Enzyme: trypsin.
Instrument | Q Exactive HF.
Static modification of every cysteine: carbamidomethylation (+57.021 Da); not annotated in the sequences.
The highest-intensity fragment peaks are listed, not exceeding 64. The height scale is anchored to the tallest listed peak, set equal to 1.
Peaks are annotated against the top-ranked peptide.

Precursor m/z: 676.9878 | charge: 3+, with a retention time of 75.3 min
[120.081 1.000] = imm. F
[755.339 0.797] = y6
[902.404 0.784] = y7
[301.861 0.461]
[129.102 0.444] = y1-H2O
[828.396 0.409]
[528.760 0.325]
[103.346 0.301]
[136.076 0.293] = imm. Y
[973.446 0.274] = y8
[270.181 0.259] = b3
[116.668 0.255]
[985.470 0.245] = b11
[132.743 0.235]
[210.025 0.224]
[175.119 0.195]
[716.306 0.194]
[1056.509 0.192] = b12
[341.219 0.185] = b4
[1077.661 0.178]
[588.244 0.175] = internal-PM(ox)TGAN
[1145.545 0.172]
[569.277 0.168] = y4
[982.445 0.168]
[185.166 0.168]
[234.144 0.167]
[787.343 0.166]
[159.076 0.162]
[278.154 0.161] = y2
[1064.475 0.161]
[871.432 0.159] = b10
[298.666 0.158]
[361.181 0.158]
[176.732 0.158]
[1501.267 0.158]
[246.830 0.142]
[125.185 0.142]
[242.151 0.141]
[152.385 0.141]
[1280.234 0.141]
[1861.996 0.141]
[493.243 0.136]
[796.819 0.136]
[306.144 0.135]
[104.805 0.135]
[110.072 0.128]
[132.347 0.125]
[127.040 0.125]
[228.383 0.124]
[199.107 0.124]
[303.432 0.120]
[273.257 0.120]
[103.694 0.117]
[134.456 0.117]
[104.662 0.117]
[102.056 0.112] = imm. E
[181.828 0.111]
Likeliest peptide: IGVAGPM(ox)TGANAAFGEQYMK
Confidence in the match: fairly high
Precursor mass error: -1.4 ppm; Intensity explained: 42%; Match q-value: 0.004; Residues whose order the peaks leave open: I1-V3, G5-A10, G15-E16, Q17-Y18, M19-K20